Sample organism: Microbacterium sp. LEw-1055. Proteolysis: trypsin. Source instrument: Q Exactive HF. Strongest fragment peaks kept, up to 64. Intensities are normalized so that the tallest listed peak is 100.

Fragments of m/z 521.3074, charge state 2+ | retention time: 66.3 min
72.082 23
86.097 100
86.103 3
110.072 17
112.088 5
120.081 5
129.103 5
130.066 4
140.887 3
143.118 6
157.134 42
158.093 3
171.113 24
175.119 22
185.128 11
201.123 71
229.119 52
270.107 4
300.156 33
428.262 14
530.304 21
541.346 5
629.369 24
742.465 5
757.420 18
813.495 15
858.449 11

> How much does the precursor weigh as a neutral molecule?
With 1.00728 as the proton mass, (m/z − 1.00728) × 2 = 1040.600 Da.

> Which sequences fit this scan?
DIAIVGQGLR
Chance of being right: 99%

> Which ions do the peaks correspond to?
175.119 (y(1)); 530.304 (y(5)); 629.369 (y(6)); 742.465 (y(7)); 813.495 (y(8)); 229.119 (b(2)); 300.156 (b(3)); 158.093 (y(1)-NH3); 201.123 (a(2)); 143.118 (int. GL-CO); 157.134 (int. IA-CO); 171.113 (int. GL); 185.128 (int. IA); 72.082 (V immonium); 86.097 (L/I immonium); 112.088 (R-NH3 immonium)

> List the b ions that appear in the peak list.
b2 and b3.

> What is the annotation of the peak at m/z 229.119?
The signal at m/z 229.119 corresponds to b(2), namely the first 2 residues (DI), charge 1+.